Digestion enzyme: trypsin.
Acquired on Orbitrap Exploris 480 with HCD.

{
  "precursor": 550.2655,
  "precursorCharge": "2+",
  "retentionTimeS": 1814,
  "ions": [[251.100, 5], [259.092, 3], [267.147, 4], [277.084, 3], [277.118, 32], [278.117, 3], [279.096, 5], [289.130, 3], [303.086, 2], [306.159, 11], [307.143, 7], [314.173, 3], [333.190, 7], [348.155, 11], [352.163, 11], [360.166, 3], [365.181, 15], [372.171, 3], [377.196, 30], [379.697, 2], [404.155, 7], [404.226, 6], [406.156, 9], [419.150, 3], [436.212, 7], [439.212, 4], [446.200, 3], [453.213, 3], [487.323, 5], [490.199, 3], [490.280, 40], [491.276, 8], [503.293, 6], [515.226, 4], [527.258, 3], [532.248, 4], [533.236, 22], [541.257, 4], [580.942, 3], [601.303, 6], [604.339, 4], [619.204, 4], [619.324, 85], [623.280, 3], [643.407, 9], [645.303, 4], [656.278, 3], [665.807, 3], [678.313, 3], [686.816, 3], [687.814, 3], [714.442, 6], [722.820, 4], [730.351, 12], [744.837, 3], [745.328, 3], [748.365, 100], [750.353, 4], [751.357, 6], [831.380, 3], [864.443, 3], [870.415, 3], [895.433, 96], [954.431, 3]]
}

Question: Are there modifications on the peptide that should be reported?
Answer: No reportable modification.

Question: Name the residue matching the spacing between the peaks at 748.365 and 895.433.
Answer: gap=147.068; residue=phenylalanine (F); residue mass=147.068

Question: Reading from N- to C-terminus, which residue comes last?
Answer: That is arginine (R).

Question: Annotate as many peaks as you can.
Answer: y2+ (306.159), y3+ (377.196), y4+ (490.280), y5+ (619.324), y6+ (748.365), y7+ (895.433), b3+ (352.163), y2-NH3+ (289.130), y3-NH3+ (360.166), y6-H2O+ (730.351), y7-H2O++ (439.212), prec-H2O++ (541.257), EE internal (259.092), FE internal (277.118), EIA internal (314.173)

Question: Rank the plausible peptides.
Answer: GFFEEIAMR, 99%

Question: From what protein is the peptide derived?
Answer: Adventurous gliding motility protein R (aglR, Q84FB8), residues 21 to 29; number of other genes with the same peptide: 1.